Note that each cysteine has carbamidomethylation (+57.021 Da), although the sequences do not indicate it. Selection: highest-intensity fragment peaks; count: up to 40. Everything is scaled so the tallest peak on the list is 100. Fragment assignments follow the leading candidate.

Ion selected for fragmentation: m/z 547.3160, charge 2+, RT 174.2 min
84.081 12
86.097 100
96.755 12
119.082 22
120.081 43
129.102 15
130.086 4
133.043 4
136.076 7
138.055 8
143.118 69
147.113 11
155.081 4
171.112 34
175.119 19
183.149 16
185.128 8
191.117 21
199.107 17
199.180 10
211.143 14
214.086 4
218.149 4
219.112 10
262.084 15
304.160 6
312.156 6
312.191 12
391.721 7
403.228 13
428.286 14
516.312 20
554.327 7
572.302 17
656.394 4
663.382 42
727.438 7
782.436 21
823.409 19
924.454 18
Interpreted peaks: y1 147.113, y5 572.302, y7 782.436, y7^2 391.721, b2 199.107, b3 312.191, y1-H2O 129.102, y1-NH3 130.086, a2 171.112, int. PDV 312.156, immonium K-NH3 84.081, immonium L/I 86.097
Call: TPLPLPDVNK
P(correct): 90%
Alternatives: nothing close
Modified residues: none
Chemical formula: C50H84N12O15
Calculated monoisotopic mass: 1092.6179 Da
Error: -0.4 ppm
Matched intensity: 37%
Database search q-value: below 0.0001
Observed mass: 1092.617 Da
Order taken from the database: T1-P2, P4-L5, P6-N9
Further peaks fit a co-eluting peptide: GITCFIVER (2+, m/z 547.79): y1 175.119, y2 304.160, y3 403.228, y4 516.312, y5 663.382, y6 823.409, y7 924.454

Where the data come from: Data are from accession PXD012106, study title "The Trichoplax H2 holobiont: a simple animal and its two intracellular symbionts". Organism of origin: Trichoplax sp. H2. Recorded for this sample: material: whole animals. Digest: trypsin. Precursors were fragmented using HCD; instrument: Q Exactive.